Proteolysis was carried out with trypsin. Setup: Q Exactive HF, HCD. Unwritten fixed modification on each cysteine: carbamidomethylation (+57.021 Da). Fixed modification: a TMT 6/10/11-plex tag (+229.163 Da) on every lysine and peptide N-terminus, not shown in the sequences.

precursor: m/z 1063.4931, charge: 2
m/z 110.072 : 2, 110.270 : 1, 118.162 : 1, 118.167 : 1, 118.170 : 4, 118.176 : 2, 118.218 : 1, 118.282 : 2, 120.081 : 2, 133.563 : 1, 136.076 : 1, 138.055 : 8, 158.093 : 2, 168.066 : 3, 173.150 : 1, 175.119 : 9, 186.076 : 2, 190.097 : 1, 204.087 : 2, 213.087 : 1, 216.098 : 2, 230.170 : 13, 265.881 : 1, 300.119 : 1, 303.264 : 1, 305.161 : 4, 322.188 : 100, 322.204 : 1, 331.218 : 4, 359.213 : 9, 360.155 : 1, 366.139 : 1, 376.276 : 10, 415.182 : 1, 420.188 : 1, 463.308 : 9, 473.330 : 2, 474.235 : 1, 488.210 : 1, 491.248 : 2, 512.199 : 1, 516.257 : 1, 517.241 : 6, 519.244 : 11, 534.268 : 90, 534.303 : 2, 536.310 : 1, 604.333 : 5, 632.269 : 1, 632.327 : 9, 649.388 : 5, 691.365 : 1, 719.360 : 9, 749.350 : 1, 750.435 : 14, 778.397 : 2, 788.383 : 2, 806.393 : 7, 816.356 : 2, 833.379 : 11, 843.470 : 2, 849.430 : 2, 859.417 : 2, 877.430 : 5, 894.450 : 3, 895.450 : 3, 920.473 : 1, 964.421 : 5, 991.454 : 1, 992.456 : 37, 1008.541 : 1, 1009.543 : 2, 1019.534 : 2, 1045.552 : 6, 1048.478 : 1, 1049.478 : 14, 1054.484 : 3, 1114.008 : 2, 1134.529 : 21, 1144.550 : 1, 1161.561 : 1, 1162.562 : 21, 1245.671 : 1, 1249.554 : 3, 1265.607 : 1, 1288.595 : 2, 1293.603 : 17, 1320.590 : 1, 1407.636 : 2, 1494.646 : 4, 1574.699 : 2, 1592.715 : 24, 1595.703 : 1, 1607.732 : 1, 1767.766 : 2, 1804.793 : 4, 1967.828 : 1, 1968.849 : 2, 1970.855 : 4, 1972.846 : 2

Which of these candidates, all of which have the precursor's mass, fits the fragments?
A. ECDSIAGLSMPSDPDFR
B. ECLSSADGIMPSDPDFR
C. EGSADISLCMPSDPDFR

Answer: B

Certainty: 0.99
Peak identities: y1+ = 175.119; y2+ = 322.188; y4+ = 534.268; y7+ = 833.379; y8+ = 964.421; y10+ = 1134.529; y11+ = 1249.554; y12+ = 1320.590; y14+ = 1494.646; y15+ = 1607.732; y16+ = 1767.766; b1+ = 359.213; b2+ = 519.244; b3+ = 632.327; b4+ = 719.360; b5+ = 806.393; b6+ = 877.430; b7+ = 992.456; b8+ = 1049.478; b9+ = 1162.562; b10+ = 1293.603; b13+ = 1592.715; b15+ = 1804.793; y1-NH3+ = 158.093; y2-NH3+ = 305.161; y3-NH3+ = 420.188; y4-H2O+ = 516.257; y4-NH3+ = 517.241; y5-NH3+ = 632.269; y7-NH3+ = 816.356; b5-H2O+ = 788.383; b6-H2O+ = 859.417; b9-H2O+ = 1144.550; b13-H2O+ = 1574.699; a1+ = 331.218; a2+ = 491.248; a3+ = 604.333; a4+ = 691.365; a5+ = 778.397; a6+ = 849.430; a10+ = 1265.607; parent-H2O++ = 1054.484; int. DP = 213.087; int. PSD = 300.119; int. PDF = 360.155; int. PSDPD = 512.199; immonium F = 120.081; tag ion = 230.170